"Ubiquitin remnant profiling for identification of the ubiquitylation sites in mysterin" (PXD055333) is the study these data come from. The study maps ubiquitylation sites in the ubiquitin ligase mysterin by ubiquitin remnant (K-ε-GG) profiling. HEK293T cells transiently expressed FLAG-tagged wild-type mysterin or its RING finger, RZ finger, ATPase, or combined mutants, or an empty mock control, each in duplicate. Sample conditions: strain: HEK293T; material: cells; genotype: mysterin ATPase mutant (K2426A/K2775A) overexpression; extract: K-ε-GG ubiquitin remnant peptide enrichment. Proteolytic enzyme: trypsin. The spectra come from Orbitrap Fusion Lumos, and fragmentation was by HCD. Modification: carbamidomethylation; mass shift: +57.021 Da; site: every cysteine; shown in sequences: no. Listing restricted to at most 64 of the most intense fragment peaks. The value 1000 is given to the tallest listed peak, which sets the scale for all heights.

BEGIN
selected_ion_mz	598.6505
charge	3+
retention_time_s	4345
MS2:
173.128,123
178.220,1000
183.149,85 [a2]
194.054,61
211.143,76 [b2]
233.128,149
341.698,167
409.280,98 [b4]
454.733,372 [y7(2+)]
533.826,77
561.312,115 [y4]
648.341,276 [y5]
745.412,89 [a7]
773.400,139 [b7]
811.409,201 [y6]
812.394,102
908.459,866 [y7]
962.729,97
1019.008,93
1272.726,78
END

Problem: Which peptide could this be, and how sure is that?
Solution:
- PLVVFCGLPYSGK(+114.04)SR	99%

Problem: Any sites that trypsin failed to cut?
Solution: It has none.

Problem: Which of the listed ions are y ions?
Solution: y4, y5, y6 and y7.

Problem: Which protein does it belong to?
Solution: Protein KTI12 homolog (KTI12, Q96EK9), residues 2 to 16.

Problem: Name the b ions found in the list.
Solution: b2, b4 and b7.